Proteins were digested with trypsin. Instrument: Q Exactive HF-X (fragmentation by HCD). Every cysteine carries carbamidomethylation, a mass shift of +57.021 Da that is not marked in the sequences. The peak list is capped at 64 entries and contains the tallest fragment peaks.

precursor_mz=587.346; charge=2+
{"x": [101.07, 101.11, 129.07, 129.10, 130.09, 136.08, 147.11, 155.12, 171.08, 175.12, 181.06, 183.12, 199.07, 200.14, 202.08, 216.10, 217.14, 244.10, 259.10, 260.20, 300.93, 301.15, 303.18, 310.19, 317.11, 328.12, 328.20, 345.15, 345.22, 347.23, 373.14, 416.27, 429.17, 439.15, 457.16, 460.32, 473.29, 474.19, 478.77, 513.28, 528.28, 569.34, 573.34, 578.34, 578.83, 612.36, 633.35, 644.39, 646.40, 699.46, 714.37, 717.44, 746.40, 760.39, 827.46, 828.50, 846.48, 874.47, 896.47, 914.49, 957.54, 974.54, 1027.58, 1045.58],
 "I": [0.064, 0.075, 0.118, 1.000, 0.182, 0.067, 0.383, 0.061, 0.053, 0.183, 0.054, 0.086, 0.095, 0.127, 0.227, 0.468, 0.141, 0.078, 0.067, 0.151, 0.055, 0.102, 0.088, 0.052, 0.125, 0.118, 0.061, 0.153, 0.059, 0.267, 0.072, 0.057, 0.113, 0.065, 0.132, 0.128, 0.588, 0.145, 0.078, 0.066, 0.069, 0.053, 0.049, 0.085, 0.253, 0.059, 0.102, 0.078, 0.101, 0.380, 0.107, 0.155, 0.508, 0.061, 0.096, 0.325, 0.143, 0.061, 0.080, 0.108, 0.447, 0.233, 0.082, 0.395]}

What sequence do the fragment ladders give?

The precursor sits at m/z 587.346 with charge 2+, so the neutral mass is 1172.677 Da.

Take water plus a proton (19.018) as the start and read the y series from the C-terminus:
y1 147.11: +128.09 = K
y2 260.20: +113.09 = L/I
y3 347.23: +87.03 = S
y4 460.32: +113.09 = L/I
y5 646.40: +186.08 = W
y6 717.44: +71.04 = A
y7 846.48: +129.04 = E
y8 974.54: +128.06 = Q
y9 1045.58: +71.04 = A
Taking the last y ion from MH+ leaves 128.10 = K

b fragments, read from the N-terminus, starting with one proton (1.007):
b2 200.14: +199.13 = perhaps A + K (order unknown)
b3 328.20: +128.06 = Q
b5 528.28: +200.08 = perhaps A + E (order unknown)
b6 714.37: +186.09 = W
b7 827.46: +113.09 = L/I
b8 914.49: +87.03 = S
b9 1027.58: +113.09 = L/I
Mass difference, last b ion to MH+ minus H2O: 128.09 = K

The matching peptide is KAQEAWLSLK; 1172.655 Da is its calculated mass. The mass differences alone cannot distinguish L from I.

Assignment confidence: confident, 99%
Matched peaks: 101.07 [Q immonium], 101.11 [a1], 129.10 [y1-18], 130.09 [y1-17], 147.11 [y1], 183.12 [b2-17], 200.14 [b2], 260.20 [y2], 310.19 [b3-18], 328.20 [b3], 347.23 [y3], 460.32 [y4], 478.77 [y8-18^2+], 528.28 [b5], 578.34 [precursor-18^2+], 578.83 [precursor-17^2+], 646.40 [y5], 714.37 [b6], 717.44 [y6], 827.46 [b7], 846.48 [y7], 896.47 [b8-18], 914.49 [b8], 974.54 [y8], 1027.58 [b9], 1045.58 [y9]
Likely co-fragmented peptide: TNEEILGLQR, 2+, precursor 586.83. Ions: 175.12 [y1], 216.10 [b2], 303.18 [y2], 345.15 [b3], 416.27 [y3], 473.29 [y4], 474.19 [b4], 699.46 [y6], 828.50 [y7], 957.54 [y8]